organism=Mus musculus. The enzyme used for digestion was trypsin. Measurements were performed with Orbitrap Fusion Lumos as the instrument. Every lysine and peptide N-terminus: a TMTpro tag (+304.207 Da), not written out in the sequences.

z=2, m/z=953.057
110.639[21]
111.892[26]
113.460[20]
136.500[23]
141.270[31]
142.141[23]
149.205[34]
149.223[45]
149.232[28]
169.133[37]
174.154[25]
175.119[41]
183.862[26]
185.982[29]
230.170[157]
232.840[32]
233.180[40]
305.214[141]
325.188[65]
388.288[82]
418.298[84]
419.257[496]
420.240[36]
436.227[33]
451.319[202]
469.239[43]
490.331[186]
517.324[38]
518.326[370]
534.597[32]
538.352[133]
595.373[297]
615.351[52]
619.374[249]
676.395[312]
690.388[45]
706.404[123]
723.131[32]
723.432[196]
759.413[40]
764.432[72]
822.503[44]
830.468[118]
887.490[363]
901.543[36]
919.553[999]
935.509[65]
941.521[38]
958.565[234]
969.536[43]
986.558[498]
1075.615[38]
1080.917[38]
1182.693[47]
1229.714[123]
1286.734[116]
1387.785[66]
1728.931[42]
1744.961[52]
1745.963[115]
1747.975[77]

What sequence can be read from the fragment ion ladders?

Precursor m/z 953.057, charge 2+, neutral mass 1904.099 Da.

With water plus a proton (19.018) as the starting point, the y ladder from the C-terminus reads:
y1 451.319: +432.301 = K(+304.21)
y2 538.352: +87.033 = S
y3 595.373: +57.021 = G
y4 723.432: +128.059 = Q
y5 822.503: +99.071 = V
y6 919.553: +97.050 = P
y 1229.714: +310.161 = residues left unassigned
y 1286.734: +57.020 = G
y 1387.785: +101.051 = T
Gap from the last y ion to MH+: 517.32 = possibly G + R, or N + V, after taking off the terminal +304.21

b ladder, starting at 1.007 for a proton, read from the N-terminus:
b1 419.257: +418.250 = N with the terminal +304.21
b2 518.326: +99.069 = V
b3 619.374: +101.048 = T
b4 676.395: +57.021 = G
b6 830.468: +154.073 = possibly G + P
b7 887.490: +57.022 = G
b8 986.558: +99.068 = V

Partial sequence: NVTG[154.073]GVPVQGSK.

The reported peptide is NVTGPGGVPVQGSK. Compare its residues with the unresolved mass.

PG weighs 154.074, for the gap of 154.073.
Calculated mass 1904.098 Da; observed 1904.099 Da.

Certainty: 0.99
Fragment assignments: y6+ = 919.553 | b8+ = 986.558 | b1+ = 419.257 | b2+ = 518.326 | b7+ = 887.490 | b4+ = 676.395 | y3+ = 595.373 | b3+ = 619.374 | a8+ = 958.565 | y1+ = 451.319 | y4+ = 723.432 | a2+ = 490.331 | tag ion = 305.214 | y2+ = 538.352 | y4-NH3+ = 706.404 | y10+ = 1229.714 | b6+ = 830.468 | y11+ = 1286.734 | y12+ = 1387.785 | PVQ internal = 325.188 | y5+ = 822.503 | PVQGS internal = 469.239 | b8-NH3+ = 969.536 | y6-H2O+ = 901.543